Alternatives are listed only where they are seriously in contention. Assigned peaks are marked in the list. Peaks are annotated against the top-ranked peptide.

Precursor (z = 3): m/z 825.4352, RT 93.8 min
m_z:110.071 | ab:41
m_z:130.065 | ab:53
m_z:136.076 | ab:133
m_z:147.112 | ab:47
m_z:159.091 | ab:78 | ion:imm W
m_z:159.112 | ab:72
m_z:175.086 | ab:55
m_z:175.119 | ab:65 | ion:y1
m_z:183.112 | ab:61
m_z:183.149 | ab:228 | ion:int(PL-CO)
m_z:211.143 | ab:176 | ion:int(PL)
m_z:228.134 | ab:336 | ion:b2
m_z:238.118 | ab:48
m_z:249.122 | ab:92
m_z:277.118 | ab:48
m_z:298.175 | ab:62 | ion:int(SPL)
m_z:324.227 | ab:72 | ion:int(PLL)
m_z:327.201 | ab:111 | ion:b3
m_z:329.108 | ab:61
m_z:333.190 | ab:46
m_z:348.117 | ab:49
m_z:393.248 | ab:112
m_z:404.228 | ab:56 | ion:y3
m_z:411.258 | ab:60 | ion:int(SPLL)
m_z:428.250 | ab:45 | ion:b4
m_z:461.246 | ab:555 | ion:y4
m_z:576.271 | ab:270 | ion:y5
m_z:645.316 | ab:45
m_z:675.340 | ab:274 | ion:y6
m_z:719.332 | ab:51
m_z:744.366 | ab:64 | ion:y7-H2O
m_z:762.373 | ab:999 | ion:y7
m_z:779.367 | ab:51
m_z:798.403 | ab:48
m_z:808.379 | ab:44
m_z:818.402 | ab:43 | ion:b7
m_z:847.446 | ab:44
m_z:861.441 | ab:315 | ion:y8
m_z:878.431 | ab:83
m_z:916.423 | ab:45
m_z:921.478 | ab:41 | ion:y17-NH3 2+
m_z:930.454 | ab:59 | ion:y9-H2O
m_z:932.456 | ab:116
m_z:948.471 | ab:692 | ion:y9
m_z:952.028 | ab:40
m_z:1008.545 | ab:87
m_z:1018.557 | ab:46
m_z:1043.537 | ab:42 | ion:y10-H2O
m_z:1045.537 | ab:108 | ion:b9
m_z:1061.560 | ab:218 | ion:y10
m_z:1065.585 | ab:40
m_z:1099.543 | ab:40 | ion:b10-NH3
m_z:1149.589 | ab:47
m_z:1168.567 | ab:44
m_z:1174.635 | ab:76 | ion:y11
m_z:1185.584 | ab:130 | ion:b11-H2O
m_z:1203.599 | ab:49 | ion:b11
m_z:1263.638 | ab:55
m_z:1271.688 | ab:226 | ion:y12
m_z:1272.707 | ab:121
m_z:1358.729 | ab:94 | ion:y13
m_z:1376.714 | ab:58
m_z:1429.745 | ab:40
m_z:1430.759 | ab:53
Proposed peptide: LNVTSTW(ox)NLASPLLSVSVDGTQR, likely, 70%; else something unlisted, unlikely, 30%

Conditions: The sample was taken from Homo sapiens. The sample: material: cells; extract: streptavidin pull-down of biotinylated proteins. Proteolytic enzyme: trypsin. The spectra come from Orbitrap Fusion Lumos, and fragmentation was by HCD.